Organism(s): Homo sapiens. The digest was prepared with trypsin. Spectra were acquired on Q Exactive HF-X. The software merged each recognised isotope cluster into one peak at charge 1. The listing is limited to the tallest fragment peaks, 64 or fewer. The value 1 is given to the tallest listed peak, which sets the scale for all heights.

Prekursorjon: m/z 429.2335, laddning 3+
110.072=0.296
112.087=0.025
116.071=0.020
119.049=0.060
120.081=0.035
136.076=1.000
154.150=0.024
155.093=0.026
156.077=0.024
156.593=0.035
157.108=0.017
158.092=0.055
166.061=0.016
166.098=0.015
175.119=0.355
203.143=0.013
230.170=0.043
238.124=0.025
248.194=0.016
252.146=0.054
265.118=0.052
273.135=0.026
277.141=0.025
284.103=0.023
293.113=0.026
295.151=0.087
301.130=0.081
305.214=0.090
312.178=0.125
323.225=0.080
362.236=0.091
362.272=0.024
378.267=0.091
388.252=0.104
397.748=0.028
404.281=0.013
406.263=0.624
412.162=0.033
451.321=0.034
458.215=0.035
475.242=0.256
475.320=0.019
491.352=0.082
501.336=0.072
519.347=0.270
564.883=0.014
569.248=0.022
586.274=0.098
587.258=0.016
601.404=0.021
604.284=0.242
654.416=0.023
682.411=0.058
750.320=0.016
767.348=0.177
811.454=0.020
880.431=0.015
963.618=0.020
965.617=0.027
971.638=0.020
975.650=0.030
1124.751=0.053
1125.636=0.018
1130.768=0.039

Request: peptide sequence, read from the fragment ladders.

For the precursor at m/z 429.2335 in charge state 3+, the neutral mass is 1284.679 Da.

y-ion series, C-terminus onward, starting at 19.018 (water plus a proton):
y1 175.119: +156.101 = R
y2 312.178: +137.059 = H
y3 475.242: +163.064 = Y
y4 604.284: +129.042 = E
y5 767.348: +163.064 = Y
y6 880.431: +113.083 = L/I
Subtracting the last y ion from MH+: 405.25 = T with the terminal +304.21

b series, reading in from the N-terminus, initial value a proton (1.007):
b1 406.263: +405.256 = T with the terminal +304.21
b2 519.347: +113.084 = L/I
b3 682.411: +163.064 = Y
b4 811.454: +129.043 = E
Beyond the last b ion, up to the whole peptide (MH+, less water): 456.22 = a stretch that the mass alone does not identify

The match is the peptide [TMTpro]-TIYEYHR. Its calculated mass is 1284.679 Da. Note that the steps do not separate L from I.

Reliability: high
Ions assigned:
  110.072 Imm-H
  112.087 Imm-R-NH3
  136.076 Imm-Y
  156.593 y2++
  157.108 y1-H2O
  158.092 y1-NH3
  175.119 y1
  238.124 y3++
  265.118 internal YE-CO
  273.135 internal YH-CO
  293.113 internal YE
  295.151 y2-NH3
  301.130 internal YH
  305.214 cleaved tag
  312.178 y2
  378.267 a1
  406.263 b1
  458.215 y3-NH3
  475.242 y3
  491.352 a2
  501.336 b2-H2O
  519.347 b2
  586.274 y4-H2O
  587.258 y4-NH3
  604.284 y4
  654.416 a3
  682.411 b3
  750.320 y5-NH3
  767.348 y5
  811.454 b4
  880.431 y6